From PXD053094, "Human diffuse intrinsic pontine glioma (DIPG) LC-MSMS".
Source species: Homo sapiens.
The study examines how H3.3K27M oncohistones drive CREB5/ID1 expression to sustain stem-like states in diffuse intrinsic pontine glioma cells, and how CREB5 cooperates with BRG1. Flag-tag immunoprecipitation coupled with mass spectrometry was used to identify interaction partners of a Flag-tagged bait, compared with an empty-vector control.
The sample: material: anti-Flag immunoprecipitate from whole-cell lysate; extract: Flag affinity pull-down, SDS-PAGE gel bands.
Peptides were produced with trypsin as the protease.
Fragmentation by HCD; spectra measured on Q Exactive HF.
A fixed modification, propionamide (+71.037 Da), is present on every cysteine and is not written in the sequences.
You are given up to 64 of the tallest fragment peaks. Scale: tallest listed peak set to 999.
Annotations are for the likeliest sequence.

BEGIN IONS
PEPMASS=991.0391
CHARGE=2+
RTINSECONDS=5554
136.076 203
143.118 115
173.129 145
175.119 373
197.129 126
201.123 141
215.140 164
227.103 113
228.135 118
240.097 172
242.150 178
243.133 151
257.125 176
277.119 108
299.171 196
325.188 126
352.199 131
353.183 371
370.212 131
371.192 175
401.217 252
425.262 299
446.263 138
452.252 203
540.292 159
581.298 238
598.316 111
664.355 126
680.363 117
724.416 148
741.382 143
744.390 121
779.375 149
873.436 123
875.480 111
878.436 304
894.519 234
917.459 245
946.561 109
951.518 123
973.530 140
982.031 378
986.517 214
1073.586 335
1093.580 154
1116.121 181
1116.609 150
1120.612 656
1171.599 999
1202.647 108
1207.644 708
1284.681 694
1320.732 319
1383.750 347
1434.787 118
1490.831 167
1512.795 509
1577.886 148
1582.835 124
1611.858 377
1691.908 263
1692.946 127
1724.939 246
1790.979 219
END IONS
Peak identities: {"y1": 175.119, "y3": 401.217, "y6": 744.390, "y7": 873.436, "y8": 986.517, "y10": 1171.599, "y11": 1284.681, "y12": 1383.750, "y13": 1512.795, "y14": 1611.858, "y15": 1724.939, "b2": 257.125, "b3": 370.212, "b5": 598.316, "b2-NH3": 240.097, "b3-H2O": 352.199, "b3-NH3": 353.183, "b4-NH3": 452.252, "b5-NH3": 581.298, "b6-NH3": 680.363, "precursor-H2O++": 982.031, "internal TL-H2O": 197.129, "internal TL": 215.140, "internal PE": 227.103, "internal QL": 242.150, "internal LE": 243.133, "internal IGQ": 299.171, "internal QLE": 371.192}
Proposed sequence: QQLVEVIGQLEETLPER 99%
Formula: C86H145N23O30
Explained intensity: 51%
Bonds covered: 11 of 16
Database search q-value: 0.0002
From protein: Synemin (SYNM, O15061)
Location: 947-963
Observed mass: 1980.064 Da
Residues the ladder does not order: G8-Q9, E12-L14, P15-E16